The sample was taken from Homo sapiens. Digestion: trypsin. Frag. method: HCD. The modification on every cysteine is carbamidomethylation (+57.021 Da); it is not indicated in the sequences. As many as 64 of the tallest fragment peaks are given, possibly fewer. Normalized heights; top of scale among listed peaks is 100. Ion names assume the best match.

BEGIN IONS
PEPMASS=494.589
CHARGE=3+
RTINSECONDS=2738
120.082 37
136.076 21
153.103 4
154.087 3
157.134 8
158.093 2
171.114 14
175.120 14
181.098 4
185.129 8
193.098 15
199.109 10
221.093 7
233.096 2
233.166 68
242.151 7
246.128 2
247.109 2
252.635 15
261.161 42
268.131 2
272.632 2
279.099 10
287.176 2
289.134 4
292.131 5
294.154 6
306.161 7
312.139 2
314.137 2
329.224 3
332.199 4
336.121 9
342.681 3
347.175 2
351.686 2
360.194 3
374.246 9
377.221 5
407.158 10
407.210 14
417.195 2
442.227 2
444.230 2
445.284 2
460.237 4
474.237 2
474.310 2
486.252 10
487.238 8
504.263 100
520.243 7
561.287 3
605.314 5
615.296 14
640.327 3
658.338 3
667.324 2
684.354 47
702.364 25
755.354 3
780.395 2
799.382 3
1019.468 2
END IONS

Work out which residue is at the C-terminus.
Arginine, symbol R.

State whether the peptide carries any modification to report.
No, none to report.

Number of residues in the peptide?
The peptide has 13 residues.

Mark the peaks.
175.120 → y1 +R
306.161 → y2 +M
407.210 → y3 +T
504.263 → y4 +P
252.635 → y4++
605.314 → y5 +T
702.364 → y6 +P
351.686 → y6++
261.161 → b2 +LF
374.246 → b3 +L
445.284 → b4 +A
780.395 → b7 +GYD
158.093 → y1-NH3
289.134 → y2-NH3
486.252 → y4-H2O
487.238 → y4-NH3
294.154 → y5-H2O++
684.354 → y6-H2O
342.681 → y6-H2O++
799.382 → y7-H2O
1019.468 → y9-H2O
233.166 → a2
157.134 → LA-CO internal
171.114 → PT-CO internal
181.098 → PT-H2O internal
185.129 → LA internal
193.098 → GY-CO internal
199.109 → PT internal
221.093 → GY internal
233.096 → TM internal
242.151 → LAG internal
279.099 → YD internal
292.131 → AGY internal
314.137 → DPT internal
332.199 → FLA internal
336.121 → GYD internal
407.158 → AGYD internal
120.082 → imm(F)
136.076 → imm(Y)

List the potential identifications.
LFLAGYDPTPTMR
Posterior probability: 0.99

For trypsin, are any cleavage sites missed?
The peptide contains none.

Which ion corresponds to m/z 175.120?
m/z 175.120 is labelled y1, which refers to the last residue (R), charge 1+.

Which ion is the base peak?
Ion y4 is the peak at m/z 504.263: the last 4 residues (PTMR), charge 1+.

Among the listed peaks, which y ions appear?
y1, y2, y3, y4, y5 and y6.